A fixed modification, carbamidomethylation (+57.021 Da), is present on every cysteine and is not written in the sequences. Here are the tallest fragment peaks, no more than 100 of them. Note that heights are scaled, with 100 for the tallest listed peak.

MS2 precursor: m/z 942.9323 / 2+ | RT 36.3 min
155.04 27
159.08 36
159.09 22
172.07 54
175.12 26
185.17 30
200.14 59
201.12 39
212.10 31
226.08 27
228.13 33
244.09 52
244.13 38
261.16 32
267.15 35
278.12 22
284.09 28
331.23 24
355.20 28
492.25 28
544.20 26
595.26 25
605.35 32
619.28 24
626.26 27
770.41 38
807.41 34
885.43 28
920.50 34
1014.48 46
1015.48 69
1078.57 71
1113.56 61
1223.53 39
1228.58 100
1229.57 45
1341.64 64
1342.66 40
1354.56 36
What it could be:
1. GNENELDVEDFYEAIK, probability 99%
PTMs: none; Molecular formula: C82H121N19O32; Precursor error: +4.0 ppm; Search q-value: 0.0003; Order taken from the database: G1-N2, E3-E5, F11-E13, A14-K16
Labelled peaks: {"b2-NH3": 155.04, "b2": 172.07, "b3-NH3": 284.09, "y3": 331.23, "b5": 544.20, "y6": 770.41, "y7": 885.43, "y8": 1014.48, "y9": 1113.56, "y10": 1228.58, "y11": 1341.64}

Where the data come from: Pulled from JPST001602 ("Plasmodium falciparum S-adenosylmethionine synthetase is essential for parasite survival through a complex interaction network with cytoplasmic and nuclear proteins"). Sample conditions: organism: Plasmodium falciparum; strain: NF54; extract: streptavidin pull-down of biotinylated proteins; method: nanoLC-MS/MS Orbitrap Exploris 480 DDA positive mode. Protein cleavage by trypsin. Fragmentation by HCD.